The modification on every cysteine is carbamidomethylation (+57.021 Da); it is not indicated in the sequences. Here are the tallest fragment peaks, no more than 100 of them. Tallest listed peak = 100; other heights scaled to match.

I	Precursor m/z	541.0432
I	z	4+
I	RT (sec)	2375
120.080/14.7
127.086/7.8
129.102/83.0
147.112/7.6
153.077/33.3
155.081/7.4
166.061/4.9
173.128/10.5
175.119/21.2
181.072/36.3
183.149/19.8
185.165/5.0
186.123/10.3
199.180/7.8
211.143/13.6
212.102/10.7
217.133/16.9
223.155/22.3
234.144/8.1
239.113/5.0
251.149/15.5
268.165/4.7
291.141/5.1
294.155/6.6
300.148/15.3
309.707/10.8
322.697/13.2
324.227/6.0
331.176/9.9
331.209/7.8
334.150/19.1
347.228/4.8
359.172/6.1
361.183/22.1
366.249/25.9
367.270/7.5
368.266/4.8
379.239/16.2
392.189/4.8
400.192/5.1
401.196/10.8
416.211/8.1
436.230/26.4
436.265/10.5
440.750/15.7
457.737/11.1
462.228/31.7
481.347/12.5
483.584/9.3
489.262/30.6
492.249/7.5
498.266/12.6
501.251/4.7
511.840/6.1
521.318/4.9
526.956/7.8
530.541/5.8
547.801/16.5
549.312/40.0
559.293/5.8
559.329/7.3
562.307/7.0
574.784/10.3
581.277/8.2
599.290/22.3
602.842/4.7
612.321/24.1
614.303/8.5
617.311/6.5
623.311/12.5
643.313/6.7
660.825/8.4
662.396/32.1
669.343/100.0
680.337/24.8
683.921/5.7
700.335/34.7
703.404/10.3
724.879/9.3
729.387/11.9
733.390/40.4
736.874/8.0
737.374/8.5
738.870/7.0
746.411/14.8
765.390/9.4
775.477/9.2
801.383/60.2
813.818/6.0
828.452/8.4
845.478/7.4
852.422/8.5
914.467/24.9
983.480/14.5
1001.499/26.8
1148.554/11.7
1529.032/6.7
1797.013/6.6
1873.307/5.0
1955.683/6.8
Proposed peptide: [Carbamyl]-HIGKPLLGGPFSLTTHTGER - confident
PTMs: carbamylation on the N-terminus
Molecular formula: C96H153N29O28
Theoretical neutral mass: 2160.1440 Da
Error: -0.1 ppm
Share of listed intensity explained: 37%
Bond coverage: 14 of 19
Source protein: Protein SCO1 homolog, mitochondrial (SCO1, O75880)
Organism: Homo sapiens
Order not shown by the fragments: G3-L6, G18-E19
Explained peaks:
* 801.38 = y7
* 181.07 = b1
* 700.34 = y6
* 153.08 = a1
* 462.23 = y4
* 1001.50 = y9
* 914.47 = y8
* 680.34 = y13^2
* 599.29 = y5
* 361.18 = y3
* 175.12 = y1
* 300.15 = y5^2
* 120.08 = imm. F
* 983.48 = y9-H2O
* 623.31 = y11^2
* 1148.55 = y10
* 457.74 = y8^2
* 401.20 = y7^2
* 212.10 = GGP internal
* 574.78 = y10^2
* 614.30 = y11-H2O^2
* 737.37 = y14^2+i
* 581.28 = y5-H2O
* 736.87 = y14^2
* 492.25 = y9-H2O^2
* 643.31 = y12-NH3^2
* 294.16 = b2
* 359.17 = GGPF internal
* 324.23 = PLL internal
* 559.29 = b5-NH3
* 291.14 = y5-H2O^2
* 392.19 = y7-H2O^2
* 268.17 = b7^3
* 501.25 = y9^2

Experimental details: Organism(s): Homo sapiens. Sample conditions: clinical group: histologically normal; time: fetal; material: testis; extract: basic reversed-phase peptide fractionation; method: basic reversed-phase fractionation, LTQ Orbitrap Elite; fraction: 02. Cleaved with trypsin. Acquired with HCD fragmentation.